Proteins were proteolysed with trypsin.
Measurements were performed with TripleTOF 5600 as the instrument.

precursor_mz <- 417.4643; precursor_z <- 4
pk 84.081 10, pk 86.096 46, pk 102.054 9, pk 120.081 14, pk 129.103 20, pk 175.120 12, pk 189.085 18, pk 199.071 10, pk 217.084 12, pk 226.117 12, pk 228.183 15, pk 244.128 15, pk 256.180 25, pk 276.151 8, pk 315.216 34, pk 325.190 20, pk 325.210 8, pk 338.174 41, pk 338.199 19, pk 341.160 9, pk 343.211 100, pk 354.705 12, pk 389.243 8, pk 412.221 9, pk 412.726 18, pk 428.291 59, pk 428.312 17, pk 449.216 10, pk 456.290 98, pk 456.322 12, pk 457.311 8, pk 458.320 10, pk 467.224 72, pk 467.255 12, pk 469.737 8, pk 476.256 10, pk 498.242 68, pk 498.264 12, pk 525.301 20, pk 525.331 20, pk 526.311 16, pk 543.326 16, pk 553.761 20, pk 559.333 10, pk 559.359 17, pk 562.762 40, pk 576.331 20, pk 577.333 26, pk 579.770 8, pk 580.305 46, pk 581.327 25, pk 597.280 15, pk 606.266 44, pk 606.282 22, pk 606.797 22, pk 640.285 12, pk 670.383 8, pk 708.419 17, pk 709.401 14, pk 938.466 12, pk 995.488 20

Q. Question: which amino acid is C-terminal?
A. Arginine, symbol R.

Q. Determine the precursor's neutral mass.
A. 1665.828 Da, i.e. (m/z − 1.00728) × 4.

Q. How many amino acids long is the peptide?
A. Residues: 14.

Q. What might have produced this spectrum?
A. RVSISEGDDKIEYR
P(correct): 99%

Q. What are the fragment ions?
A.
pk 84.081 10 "immonium K-NH3", pk 86.096 46 "immonium L/I", pk 102.054 9 "immonium E", pk 120.081 14 "b2-NH3(2+)", pk 129.103 20 "unknown", pk 175.120 12 "y1", pk 189.085 18 "unknown", pk 199.071 10 "int(SE-H2O)", pk 217.084 12 "int(SE)", pk 226.117 12 "unknown", pk 228.183 15 "a2", pk 244.128 15 "int(DK)", pk 256.180 25 "b2", pk 276.151 8 "unknown", pk 315.216 34 "a3", pk 325.190 20 "unknown", pk 325.210 8 "unknown", pk 338.174 41 "unknown", pk 338.199 19 "unknown", pk 341.160 9 "unknown", pk 343.211 100 "b3", pk 354.705 12 "y5(2+)", pk 389.243 8 "unknown", pk 412.221 9 "y6(2+)", pk 412.726 18 "unknown", pk 428.291 59 "unknown", pk 428.312 17 "unknown", pk 449.216 10 "y3-H2O", pk 456.290 98 "b4", pk 456.322 12 "unknown", pk 457.311 8 "unknown", pk 458.320 10 "unknown", pk 467.224 72 "y3", pk 467.255 12 "unknown", pk 469.737 8 "y7(2+)", pk 476.256 10 "unknown", pk 498.242 68 "y8(2+)", pk 498.264 12 "unknown", pk 525.301 20 "unknown", pk 525.331 20 "unknown", pk 526.311 16 "unknown", pk 543.326 16 "b5", pk 553.761 20 "y9-H2O(2+)", pk 559.333 10 "unknown", pk 559.359 17 "unknown", pk 562.762 40 "y9(2+)", pk 576.331 20 "unknown", pk 577.333 26 "unknown", pk 579.770 8 "unknown", pk 580.305 46 "y4", pk 581.327 25 "unknown", pk 597.280 15 "y10-H2O(2+)", pk 606.266 44 "unknown", pk 606.282 22 "y10(2+)", pk 606.797 22 "unknown", pk 640.285 12 "unknown", pk 670.383 8 "unknown", pk 708.419 17 "unknown", pk 709.401 14 "unknown", pk 938.466 12 "y7", pk 995.488 20 "y8"

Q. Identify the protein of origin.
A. rRNA 2'-O-methyltransferase fibrillarin (FBL, P22087), residues 122 to 135.